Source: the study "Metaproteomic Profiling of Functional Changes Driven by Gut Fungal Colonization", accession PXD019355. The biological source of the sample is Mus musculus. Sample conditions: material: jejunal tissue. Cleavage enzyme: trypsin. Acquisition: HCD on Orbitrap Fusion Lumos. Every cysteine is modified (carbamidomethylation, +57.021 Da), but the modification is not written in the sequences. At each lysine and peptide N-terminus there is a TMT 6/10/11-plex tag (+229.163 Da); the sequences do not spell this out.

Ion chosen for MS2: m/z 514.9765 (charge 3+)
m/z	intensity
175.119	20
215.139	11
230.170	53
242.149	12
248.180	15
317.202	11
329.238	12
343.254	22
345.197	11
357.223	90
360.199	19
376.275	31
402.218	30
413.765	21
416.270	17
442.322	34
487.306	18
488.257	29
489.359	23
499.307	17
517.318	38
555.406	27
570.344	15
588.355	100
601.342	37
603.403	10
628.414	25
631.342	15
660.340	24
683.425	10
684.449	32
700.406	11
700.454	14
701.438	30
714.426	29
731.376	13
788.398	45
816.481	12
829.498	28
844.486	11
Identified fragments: y1 175.119; intact tag 230.170; b1 317.202; y3 360.199; b2 416.270; y4 488.257; b3-H2O 499.307; b3 517.318; b4-H2O 570.344; b4 588.355; y5 601.342; b5-H2O 683.425; b5 701.438; y6 714.426; b6 829.498
Candidates, best first:
* SVTALQLLQANR	0.99
Theoretical neutral mass: 1541.9092 Da; Bonds covered: 10 of 11; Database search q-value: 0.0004; Protein match: Synaptic vesicle membrane protein VAT-1 homolog (Vat1, Q62465); Protein positions: 323-334; Species: Mus musculus; Observed mass: 1541.908 Da; Specificity: one end was not made by the enzyme